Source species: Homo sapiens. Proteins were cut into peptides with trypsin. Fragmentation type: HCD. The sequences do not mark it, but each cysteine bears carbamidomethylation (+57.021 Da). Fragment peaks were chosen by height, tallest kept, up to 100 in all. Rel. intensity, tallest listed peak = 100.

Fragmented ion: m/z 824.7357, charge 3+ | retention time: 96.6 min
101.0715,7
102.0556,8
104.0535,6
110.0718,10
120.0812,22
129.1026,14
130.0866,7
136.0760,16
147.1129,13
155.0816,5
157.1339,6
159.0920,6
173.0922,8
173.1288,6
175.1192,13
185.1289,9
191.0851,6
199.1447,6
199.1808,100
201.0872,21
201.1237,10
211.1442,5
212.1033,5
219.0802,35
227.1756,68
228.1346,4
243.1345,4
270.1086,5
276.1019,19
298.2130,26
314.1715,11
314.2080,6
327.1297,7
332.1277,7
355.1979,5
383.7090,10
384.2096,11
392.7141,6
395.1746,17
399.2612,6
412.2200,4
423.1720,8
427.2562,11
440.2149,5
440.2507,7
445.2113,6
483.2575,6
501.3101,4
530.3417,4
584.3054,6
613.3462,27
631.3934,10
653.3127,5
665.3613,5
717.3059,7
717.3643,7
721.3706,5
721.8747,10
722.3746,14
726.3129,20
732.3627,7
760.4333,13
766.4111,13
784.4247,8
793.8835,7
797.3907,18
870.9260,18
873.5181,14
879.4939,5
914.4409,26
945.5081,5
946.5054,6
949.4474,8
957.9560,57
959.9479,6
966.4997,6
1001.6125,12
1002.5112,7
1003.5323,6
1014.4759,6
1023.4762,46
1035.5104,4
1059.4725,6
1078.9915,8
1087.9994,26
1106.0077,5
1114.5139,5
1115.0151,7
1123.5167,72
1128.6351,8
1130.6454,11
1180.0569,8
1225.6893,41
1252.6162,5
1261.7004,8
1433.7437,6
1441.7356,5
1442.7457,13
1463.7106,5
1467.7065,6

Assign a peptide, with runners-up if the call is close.
LLAEMSSFCGDMEKLETNLRK, almost certain

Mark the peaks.
147.1129 [y1 +K], 530.3417 [y4 +NLR], 631.3934 [y5 +T], 760.4333 [y6 +E], 873.5181 [y7 +L], 1001.6125 [y8 +K], 501.3101 [y8++], 1130.6454 [y9 +E], 1261.7004 [y10 +M], 1433.7437 [y12 +GD], 797.3907 [y13++ +C], 870.9260 [y14++ +F], 914.4409 [y15++ +S], 957.9560 [y16++ +S], 1023.4762 [y17++ +M], 1087.9994 [y18++ +E], 1123.5167 [y19++ +A], 1180.0569 [y20++ +L], 227.1756 [b2 +LL], 298.2130 [b3 +A], 427.2562 [b4 +E], 732.3627 [b7 +MSS], 129.1026 [y1-H2O], 130.0866 [y1-NH3], 949.4474 [y16-NH3++], 1014.4759 [y17-H2O++], 1078.9915 [y18-H2O++], 1114.5139 [y19-H2O++], 199.1808 [a2], 399.2612 [a4], 157.1339 [internal LA-CO], 173.0922 [internal AE-CO], 185.1289 [internal LA], 191.0851 [internal MS-CO], 201.0872 [internal AE], 219.0802 [internal MS], 228.1346 [internal NL], 243.1345 [internal LE], 314.1715 [internal LAE], 332.1277 [internal AEM], 445.2113 [internal LAEM], 102.0556 [imm(E)], 104.0535 [imm(M)], 120.0812 [imm(F)], 1115.0151 [y19-H2O++ isotope]